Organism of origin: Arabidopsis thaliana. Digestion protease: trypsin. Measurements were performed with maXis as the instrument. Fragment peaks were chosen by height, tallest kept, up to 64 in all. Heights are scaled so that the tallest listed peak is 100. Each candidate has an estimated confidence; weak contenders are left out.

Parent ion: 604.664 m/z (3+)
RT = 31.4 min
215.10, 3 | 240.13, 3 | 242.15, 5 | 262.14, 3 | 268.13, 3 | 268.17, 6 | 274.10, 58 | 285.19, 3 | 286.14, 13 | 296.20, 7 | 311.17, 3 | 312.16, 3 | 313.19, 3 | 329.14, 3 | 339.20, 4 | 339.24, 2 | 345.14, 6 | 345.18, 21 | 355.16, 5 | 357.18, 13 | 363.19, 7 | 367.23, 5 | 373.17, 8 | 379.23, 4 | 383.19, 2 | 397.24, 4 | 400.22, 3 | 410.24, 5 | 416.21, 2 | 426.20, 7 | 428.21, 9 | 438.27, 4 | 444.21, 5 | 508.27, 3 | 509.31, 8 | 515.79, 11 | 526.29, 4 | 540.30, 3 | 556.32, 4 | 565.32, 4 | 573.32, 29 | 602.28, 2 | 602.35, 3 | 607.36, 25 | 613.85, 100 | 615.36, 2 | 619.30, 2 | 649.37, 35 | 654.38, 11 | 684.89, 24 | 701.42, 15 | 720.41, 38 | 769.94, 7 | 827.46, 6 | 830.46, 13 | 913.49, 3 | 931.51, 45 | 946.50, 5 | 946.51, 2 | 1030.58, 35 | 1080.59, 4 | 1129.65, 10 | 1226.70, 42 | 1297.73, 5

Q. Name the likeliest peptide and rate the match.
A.
- SADVAAAPVVTEKPITDK (confident, 99%)

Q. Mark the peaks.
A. int(DV) (215.10); int(AAP) (240.13); int(VAA) (242.15); y2 (262.14); int(APV) (268.17); b3 (274.10); int(ADV) (286.14); int(PVV) (296.20); int(AAAP) (311.17); int(VAAA) (313.19); int(AAPV) (339.20); int(KPI) (339.24); y3-H2O (345.18); b4-H2O (355.16); int(ADVA) (357.18); y3 (363.19); int(APVV) (367.23); b4 (373.17); int(PVVT) (397.24); a5 (416.21); b5-H2O (426.20); b5 (444.21); y9²⁺ (515.79); int(PVVTE) (526.29); y10-H2O²⁺ (556.32); y10²⁺ (565.32); y5 (573.32); y11²⁺ (613.85); y12²⁺ (649.37); int(PVVTEK) (654.38); y13²⁺ (684.89); y6 (701.42); y14²⁺ (720.41); y15²⁺ (769.94); y16²⁺ (827.46); y7 (830.46); y8-H2O (913.49); y8 (931.51); y9 (1030.58); y10 (1129.65); y11 (1226.70); y12 (1297.73)